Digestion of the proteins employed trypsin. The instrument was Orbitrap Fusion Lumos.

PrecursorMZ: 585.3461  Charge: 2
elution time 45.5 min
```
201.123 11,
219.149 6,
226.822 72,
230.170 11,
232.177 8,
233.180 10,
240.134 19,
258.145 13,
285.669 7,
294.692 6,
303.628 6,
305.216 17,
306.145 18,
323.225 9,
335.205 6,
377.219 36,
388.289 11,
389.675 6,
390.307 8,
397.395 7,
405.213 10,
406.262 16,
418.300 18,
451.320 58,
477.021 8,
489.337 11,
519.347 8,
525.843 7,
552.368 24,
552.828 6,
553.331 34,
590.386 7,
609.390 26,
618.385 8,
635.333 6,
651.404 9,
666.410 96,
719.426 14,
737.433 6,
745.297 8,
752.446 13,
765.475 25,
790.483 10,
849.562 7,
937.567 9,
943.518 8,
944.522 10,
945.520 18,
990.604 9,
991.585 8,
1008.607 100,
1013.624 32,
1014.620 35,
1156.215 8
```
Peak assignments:
451.320 y1
552.368 y2
609.390 y3
666.410 y4
765.475 y5
201.123 b2
258.145 b3
405.213 b4
240.134 b3-H2O
377.219 a4
306.145 int. TGF
305.216 cleaved tag
Sequence: VTGFVGGTK(+304.21)
How sure: secure, 99%
Other candidates: -
Modifications: a TMTpro tag on K9; Molecular formula: C47[13C]7H89N11[15N]2O15; Matched intensity: 37%; Taxon: Bdellovibrio bacteriovorus; Residues the ladder does not order: V1-T2